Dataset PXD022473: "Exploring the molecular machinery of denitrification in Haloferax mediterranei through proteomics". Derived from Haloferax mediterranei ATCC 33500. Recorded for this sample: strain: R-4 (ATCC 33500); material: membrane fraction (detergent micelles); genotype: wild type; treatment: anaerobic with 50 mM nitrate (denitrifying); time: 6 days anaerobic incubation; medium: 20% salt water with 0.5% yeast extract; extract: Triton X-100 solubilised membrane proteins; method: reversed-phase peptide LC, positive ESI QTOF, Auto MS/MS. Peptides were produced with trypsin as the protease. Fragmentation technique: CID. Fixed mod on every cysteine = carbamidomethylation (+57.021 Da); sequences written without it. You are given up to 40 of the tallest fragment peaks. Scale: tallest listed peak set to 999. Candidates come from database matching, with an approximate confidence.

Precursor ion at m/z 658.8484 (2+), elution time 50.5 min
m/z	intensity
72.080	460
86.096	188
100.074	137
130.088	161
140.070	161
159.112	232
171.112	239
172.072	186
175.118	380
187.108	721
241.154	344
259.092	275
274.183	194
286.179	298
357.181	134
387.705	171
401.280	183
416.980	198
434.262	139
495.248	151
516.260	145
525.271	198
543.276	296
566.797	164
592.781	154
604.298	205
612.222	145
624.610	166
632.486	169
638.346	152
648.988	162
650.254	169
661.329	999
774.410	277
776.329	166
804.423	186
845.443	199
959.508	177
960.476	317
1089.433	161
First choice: SVVADALGGTGDVR
P(correct): 0.99
Elemental formula: C54H93N17O21 | Precursor mass error: +6.9 ppm | Intensity explained: 59% | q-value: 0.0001 | Protein: DUF2064 domain-containing protein (HFX_2805, I3R8B9) | Residues: 79-92 | Protein's organism: Haloferax mediterranei | Residues whose order the peaks leave open: S1-V2, G9-D12
Ion assignments:
72.080 → imm(V)
86.096 → imm(L/I)
159.112 → a2
171.112 → internal-VA
175.118 → y1
187.108 → b2
274.183 → y2
286.179 → b3
387.705 → y8++
516.260 → y11++
525.271 → b6-H2O
543.276 → b6
604.298 → y6
638.346 → b7-H2O
661.329 → y7
774.410 → y8
845.443 → y9
960.476 → y10